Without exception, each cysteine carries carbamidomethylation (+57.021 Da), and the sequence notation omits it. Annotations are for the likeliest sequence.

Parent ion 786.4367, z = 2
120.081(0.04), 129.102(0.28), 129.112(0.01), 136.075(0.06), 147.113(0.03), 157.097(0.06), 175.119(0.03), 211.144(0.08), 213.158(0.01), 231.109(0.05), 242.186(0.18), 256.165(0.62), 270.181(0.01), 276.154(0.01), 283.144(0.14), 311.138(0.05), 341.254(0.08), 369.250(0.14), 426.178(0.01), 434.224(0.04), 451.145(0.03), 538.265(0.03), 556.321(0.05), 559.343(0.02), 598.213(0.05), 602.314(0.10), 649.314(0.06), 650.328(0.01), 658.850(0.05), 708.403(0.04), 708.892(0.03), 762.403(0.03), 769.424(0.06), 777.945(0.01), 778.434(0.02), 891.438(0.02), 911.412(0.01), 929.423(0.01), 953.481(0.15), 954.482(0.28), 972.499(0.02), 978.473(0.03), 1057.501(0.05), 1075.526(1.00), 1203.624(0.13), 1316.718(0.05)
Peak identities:
147.113	y_1
649.314	y_6
762.403	y_7
891.438	y_8
978.473	y_9
1075.526	y_10
538.265	y_10^2+
1203.624	y_11
602.314	y_11^2+
1316.718	y_12
658.850	y_12^2+
256.165	b_2
369.250	b_3
129.102	y_1-H2O
1057.501	y_10-H2O
341.254	a_3
242.186	int(IK)
Best candidate: (+43.01)-VIIKPSELSENTAK
Probability: 0.99
PTMs: carbamylation on the N-terminus
Calculated monoisotopic mass: 1570.8566 Da
Explained intensity: 67%
Cleavages seen: 8 of 13
Protein match: Aldehyde dehydrogenase family 3 member A2 (ALDH3A2, P51648)
Position in protein: 132-145
Species: Homo sapiens
Precursor neutral mass: 1570.859 Da

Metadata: The sample was prepared from Homo sapiens. MS/MS fragmentation: HCD.